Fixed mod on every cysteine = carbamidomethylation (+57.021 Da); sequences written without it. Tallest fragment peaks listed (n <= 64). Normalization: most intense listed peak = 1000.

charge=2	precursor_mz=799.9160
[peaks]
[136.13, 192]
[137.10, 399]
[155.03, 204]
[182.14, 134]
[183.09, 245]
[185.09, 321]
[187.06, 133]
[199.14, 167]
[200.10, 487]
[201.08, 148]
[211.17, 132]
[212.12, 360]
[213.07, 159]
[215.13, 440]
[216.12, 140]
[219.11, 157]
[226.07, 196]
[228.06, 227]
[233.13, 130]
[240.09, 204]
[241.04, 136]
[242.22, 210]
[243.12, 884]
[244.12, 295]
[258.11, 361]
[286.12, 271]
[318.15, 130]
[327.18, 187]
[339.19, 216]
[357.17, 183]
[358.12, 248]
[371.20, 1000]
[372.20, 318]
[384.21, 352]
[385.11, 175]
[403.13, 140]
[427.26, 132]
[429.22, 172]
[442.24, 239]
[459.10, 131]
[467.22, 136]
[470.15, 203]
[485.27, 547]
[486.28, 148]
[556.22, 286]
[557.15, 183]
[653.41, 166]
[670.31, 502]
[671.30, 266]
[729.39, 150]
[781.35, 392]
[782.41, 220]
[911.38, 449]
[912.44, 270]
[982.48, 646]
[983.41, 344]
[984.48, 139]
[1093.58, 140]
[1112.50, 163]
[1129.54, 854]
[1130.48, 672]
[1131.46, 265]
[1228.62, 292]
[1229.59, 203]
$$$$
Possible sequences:
1. IEQVFALQNATGDGK(+8)	near certain
PTMs: a heavy SILAC label on K15; Elemental formula: C63[13C]6H111N17[15N]2O24; Calculated monoisotopic mass: 1597.8191 Da; Error: -1.1 ppm; Share of listed intensity explained: 58%; Bond coverage: 12 of 14; From protein: Histone-lysine N-methyltransferase NSD3 (NSD3, Q9BZ95); Observed mass: 1597.817 Da
Ion assignments: y1-H2O = 137.10, y1 = 155.03, y2 = 212.12, a2 = 215.13, b2 = 243.12, y3 = 327.18, b3 = 371.20, b3 isotope = 372.20, y4 = 384.21, a4 = 442.24, y5-H2O = 467.22, b4 = 470.15, y5 = 485.27, y5 isotope = 486.28, y6 = 556.22, y7 = 670.31, y8-NH3 = 781.35, y8-NH3 isotope = 782.41, y9 = 911.38, y10 = 982.48, y10 isotope = 983.41, y11-NH3 = 1112.50, y11 = 1129.54, y11 isotope = 1130.48, y12 = 1228.62, y12 isotope = 1229.59

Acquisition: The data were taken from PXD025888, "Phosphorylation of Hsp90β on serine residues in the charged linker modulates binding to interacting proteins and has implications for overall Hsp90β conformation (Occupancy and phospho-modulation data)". The sample was obtained from Homo sapiens. Measurements were performed with Orbitrap Fusion as the instrument. MS2 resolution: low (0.5 m/z tolerance).